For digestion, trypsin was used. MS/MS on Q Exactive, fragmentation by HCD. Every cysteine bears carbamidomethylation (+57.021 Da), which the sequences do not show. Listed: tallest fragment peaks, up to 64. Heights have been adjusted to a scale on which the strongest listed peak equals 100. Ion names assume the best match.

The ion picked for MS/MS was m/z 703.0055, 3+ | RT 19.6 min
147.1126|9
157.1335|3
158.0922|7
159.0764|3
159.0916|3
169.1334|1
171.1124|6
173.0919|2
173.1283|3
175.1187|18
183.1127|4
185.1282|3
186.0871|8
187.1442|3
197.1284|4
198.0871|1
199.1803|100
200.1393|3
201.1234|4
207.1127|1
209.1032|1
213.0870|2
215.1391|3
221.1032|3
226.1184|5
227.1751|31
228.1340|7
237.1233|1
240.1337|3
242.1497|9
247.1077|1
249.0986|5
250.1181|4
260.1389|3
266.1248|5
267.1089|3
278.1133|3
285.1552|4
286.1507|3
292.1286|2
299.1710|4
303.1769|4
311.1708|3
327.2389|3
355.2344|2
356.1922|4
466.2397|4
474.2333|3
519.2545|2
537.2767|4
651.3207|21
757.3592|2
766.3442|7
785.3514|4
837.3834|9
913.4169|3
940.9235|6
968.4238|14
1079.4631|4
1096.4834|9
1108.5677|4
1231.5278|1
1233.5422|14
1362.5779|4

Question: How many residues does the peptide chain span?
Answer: Residues: 18.

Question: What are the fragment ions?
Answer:
- 175.1187: y1+
- 303.1769: y2+
- 466.2397: y3+
- 537.2767: y4+
- 651.3207: y5+
- 766.3442: y6+
- 837.3834: y7+
- 968.4238: y8+
- 1096.4834: y9+
- 1233.5422: y10+
- 1362.5779: y11+
- 940.9235: y16++
- 227.1751: b2+
- 355.2344: b4+
- 158.0922: y1-NH3+
- 286.1507: y2-NH3+
- 1079.4631: y9-NH3+
- 199.1803: a2+
- 327.2389: a4+
- 157.1335: int. IA-CO
- 171.1124: int. GL
- 185.1282: int. IA
- 186.0871: int. NA
- 200.1393: int. LN-CO
- 228.1340: int. LN
- 242.1497: int. IAG
- 249.0986: int. EH-H2O
- 250.1181: int. NY-CO
- 266.1248: int. HQ
- 267.1089: int. EH
- 278.1133: int. NY
- 285.1552: int. GLN
- 292.1286: int. YQ
- 356.1922: int. AGLN

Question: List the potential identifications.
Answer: IIAGLNYEHQMADNAYQR, probability 0.99

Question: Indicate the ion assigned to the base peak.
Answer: m/z 199.1803: a2+, the first 2 residues (II), charge 1+, minus CO.

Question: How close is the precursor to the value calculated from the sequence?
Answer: From the calculated m/z, 703.0057, an error of -0.3 ppm follows.

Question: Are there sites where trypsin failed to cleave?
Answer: Zero missed sites.